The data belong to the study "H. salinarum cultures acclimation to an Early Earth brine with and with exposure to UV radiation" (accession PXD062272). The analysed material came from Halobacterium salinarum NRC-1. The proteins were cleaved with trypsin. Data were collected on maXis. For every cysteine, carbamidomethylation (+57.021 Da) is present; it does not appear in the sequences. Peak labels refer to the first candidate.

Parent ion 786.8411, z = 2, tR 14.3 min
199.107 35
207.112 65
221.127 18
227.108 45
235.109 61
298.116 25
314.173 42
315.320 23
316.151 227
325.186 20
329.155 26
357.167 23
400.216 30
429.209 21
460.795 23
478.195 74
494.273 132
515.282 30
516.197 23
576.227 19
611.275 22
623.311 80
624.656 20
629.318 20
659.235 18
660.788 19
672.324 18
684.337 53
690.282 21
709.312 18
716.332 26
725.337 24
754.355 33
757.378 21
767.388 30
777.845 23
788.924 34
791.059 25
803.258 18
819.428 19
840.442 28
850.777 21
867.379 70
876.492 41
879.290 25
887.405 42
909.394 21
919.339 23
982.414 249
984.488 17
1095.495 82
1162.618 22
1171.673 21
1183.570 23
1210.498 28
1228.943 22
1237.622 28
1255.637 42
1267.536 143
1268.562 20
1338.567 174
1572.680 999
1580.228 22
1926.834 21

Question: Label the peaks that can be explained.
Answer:
494.273,y4
623.311,y5 +E
867.379,y7 +DE
982.414,y8 +D
1095.495,y9 +I
1210.498,y10 +D
1267.536,y11 +G
1338.567,y12 +A
235.109,b2 +YA
478.195,b5 +AGD
660.788,y12-H2O 2+
207.112,a2
777.845,precursor-H2O 2+
1572.680,precursor

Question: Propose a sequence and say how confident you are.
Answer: YAAGDIDDEEFTAR (near certain)

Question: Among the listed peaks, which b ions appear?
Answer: b2 and b5.